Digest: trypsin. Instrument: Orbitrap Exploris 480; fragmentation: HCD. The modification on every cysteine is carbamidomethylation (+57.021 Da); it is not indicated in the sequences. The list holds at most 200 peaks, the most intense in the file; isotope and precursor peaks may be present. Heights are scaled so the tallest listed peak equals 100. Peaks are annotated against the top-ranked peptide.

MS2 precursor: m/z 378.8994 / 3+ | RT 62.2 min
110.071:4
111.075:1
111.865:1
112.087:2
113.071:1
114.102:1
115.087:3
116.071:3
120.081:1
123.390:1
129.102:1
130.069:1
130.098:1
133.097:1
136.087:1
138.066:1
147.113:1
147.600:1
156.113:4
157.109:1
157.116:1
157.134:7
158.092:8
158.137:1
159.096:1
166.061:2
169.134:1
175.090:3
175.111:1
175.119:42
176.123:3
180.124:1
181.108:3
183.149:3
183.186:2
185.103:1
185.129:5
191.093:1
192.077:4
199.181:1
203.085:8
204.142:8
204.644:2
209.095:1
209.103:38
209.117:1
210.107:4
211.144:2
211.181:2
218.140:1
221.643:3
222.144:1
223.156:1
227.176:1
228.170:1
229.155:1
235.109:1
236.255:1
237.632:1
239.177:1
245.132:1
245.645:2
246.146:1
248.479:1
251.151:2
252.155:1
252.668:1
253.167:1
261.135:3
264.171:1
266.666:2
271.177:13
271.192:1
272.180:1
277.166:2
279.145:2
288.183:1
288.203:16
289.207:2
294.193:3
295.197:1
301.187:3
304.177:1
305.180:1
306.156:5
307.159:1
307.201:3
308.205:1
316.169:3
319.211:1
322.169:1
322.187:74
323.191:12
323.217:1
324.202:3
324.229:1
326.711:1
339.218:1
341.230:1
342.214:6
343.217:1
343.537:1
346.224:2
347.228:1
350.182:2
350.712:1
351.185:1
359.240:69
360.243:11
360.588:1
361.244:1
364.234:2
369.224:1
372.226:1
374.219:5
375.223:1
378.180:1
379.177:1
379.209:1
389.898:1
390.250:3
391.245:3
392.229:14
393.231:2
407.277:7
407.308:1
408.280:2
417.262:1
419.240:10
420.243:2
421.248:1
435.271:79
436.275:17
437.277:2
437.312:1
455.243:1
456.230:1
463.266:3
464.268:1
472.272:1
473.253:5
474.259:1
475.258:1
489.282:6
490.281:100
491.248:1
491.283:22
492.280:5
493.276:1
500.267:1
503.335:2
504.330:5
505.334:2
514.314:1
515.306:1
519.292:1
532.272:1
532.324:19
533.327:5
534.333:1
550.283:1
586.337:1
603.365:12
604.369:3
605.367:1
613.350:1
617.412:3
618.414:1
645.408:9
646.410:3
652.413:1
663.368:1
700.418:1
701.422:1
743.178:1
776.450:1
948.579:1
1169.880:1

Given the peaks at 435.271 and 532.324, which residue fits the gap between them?
The spacing comes out at 97.053. That corresponds to proline (P), residue mass 97.053.

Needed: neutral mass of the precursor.
M = (m/z − 1.00728) × 3 = 1133.676 Da.

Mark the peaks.
175.119: y(1) +R; 288.203: y(2) +L; 359.240: y(3) +A; 180.124: y(3) 2+; 490.281: y(4) +M; 245.645: y(4) 2+; 603.365: y(5) +L; 700.418: y(6) +P; 350.712: y(6) 2+; 209.103: b(2) +AH; 322.187: b(3) +I; 435.271: b(4) +L; 218.140: b(4) 2+; 532.324: b(5) +P; 266.666: b(5) 2+; 645.408: b(6) +L; 776.450: b(7) +M; 157.109: y(1)-H2O; 158.092: y(1)-NH3; 271.177: y(2)-NH3; 341.230: y(3)-H2O; 342.214: y(3)-NH3; 472.272: y(4)-H2O; 473.253: y(4)-NH3; 586.337: y(5)-NH3; 191.093: b(2)-H2O; 304.177: b(3)-H2O; 417.262: b(4)-H2O; 514.314: b(5)-H2O; 181.108: a(2); 294.193: a(3); 407.277: a(4); 504.330: a(5); 617.412: a(6); 157.134: int(AL-CO); 175.090: int(MA-CO); 183.149: int(LP-CO); 185.129: int(AL); 199.181: int(IL-CO); 203.085: int(MA); 211.144: int(LP); 223.156: int(HI-CO); 227.176: int(IL); 245.132: int(LM); 251.151: int(HI); 316.169: int(LMA); 324.229: int(ILP); 364.234: int(HIL); 437.312: int(ILPL); 110.071: immonium H; 112.087: immonium R-NH3; 111.075: immonium H iso1; 158.137: int(AL-CO) iso1; 159.096: y(1)-NH3 iso1; 176.123: y(1) iso1; 210.107: b(2) iso1; 246.146: y(4) 2+ iso1; 252.155: int(HI) iso1; 272.180: y(2)-NH3 iso1; 289.207: y(2) iso1; 295.197: a(3) iso1; 305.180: b(3)-H2O iso1; 323.191: b(3) iso1; 343.217: y(3)-NH3 iso1; 360.243: y(3) iso1; 361.244: y(3) iso2; 408.280: a(4) iso1; 436.275: b(4) iso1; 437.277: b(4) iso2; 474.259: y(4)-NH3 iso1; 475.258: y(4)-NH3 iso2; 491.283: y(4) iso1; 505.334: a(5) iso1; 533.327: b(5) iso1; 534.333: b(5) iso2; 604.369: y(5) iso1; 605.367: y(5) iso2; 618.414: a(6) iso1; 646.410: b(6) iso1; 701.422: y(6) iso1

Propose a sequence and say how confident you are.
AHILPLMALR, probability 0.99

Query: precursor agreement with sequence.
The calculated m/z equals 378.8987; accordingly, the error equals +1.8 ppm.

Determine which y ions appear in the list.
y1, y2, y3, y4, y5 and y6.